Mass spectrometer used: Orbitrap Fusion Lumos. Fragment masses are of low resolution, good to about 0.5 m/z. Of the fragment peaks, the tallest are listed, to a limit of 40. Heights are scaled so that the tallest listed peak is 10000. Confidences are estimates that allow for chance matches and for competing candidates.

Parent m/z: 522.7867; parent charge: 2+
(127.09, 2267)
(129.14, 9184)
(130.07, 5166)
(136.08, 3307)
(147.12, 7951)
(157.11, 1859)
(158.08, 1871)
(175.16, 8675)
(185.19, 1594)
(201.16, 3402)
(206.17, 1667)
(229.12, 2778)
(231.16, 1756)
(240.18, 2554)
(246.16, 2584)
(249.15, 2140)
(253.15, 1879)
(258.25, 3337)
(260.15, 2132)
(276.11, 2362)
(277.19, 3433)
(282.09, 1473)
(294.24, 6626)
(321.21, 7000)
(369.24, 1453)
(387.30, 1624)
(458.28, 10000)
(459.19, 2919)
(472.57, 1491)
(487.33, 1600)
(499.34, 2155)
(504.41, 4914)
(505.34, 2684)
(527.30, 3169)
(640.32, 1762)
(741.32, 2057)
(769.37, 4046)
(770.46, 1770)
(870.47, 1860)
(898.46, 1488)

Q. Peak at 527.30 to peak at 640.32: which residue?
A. It works out to 113.02, which fits leucine or isoleucine (L/I) (residue mass 113.08).

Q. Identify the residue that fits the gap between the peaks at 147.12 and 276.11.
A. The gap is 128.99, which matches glutamate (E), residue mass 129.04.

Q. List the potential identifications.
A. LRQELEEK 0.90 or EKEALK(ac)ER 0.10
More than one peptide fits the precursor and some of the fragments.

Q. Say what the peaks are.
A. 129.14 -> y1-H2O; 147.12 -> y1; 253.15 -> b2-NH3; 276.11 -> y2; 527.30 -> b4; 640.32 -> b5; 769.37 -> b6; 770.46 -> b6+i; 870.47 -> a7; 898.46 -> b7